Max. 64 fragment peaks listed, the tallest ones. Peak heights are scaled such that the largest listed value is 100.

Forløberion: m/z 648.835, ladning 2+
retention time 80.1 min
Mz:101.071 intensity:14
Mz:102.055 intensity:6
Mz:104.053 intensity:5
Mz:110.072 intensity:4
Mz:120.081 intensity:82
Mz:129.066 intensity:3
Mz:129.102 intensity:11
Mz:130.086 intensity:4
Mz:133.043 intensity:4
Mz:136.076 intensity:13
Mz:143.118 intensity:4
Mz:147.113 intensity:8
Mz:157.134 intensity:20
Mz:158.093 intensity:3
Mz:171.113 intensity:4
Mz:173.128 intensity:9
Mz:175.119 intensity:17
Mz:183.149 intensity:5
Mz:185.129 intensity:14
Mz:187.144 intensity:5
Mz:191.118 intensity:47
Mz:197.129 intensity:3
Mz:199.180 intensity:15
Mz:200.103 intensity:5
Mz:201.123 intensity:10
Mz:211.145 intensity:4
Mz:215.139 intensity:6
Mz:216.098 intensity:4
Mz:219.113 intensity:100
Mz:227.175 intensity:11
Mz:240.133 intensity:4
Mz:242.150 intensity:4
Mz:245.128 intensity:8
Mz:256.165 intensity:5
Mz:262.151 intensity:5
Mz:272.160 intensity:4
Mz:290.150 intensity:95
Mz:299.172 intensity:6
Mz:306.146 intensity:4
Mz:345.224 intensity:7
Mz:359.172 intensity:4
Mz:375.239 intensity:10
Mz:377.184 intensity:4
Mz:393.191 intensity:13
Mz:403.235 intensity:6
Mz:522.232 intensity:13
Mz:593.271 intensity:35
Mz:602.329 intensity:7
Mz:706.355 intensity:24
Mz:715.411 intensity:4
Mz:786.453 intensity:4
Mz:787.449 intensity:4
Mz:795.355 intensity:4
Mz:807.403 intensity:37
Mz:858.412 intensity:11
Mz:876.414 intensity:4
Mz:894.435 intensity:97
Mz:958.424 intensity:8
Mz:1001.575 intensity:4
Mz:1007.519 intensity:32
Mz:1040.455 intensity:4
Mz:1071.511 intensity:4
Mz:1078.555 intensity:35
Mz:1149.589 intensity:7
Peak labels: y1+ (175.119) | y2+ (262.151) | y3+ (393.191) | y4+ (522.232) | y5+ (593.271) | y6+ (706.355) | y7+ (807.403) | y8+ (894.435) | y9+ (1007.519) | y10+ (1078.555) | y11+ (1149.589) | b2+ (219.113) | b3+ (290.150) | b4+ (403.235) | y1-NH3+ (158.093) | y2-NH3+ (245.128) | a2+ (191.118) | a4+ (375.239) | internal-AL-CO (157.134) | internal-LS-CO (173.128) | internal-AL (185.129) | internal-TL-CO (187.144) | internal-TL-H2O (197.129) | internal-LS (201.123) | internal-TL (215.139) | internal-AAL (256.165) | internal-ALS (272.160) | imm(E) (102.055) | imm(M) (104.053) | imm(F) (120.081)
Proposed sequence: FAALSTLAEMSR, probability 50% / FAAISTLAEMSR, probability 50%
The I/L forms fit the peaks equally well.
Measured neutral mass: 1295.655 Da

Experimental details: This sample is of Giardia lamblia ATCC 50803 origin. Digestion: trypsin. The spectra come from Q Exactive Plus, and fragmentation was by HCD.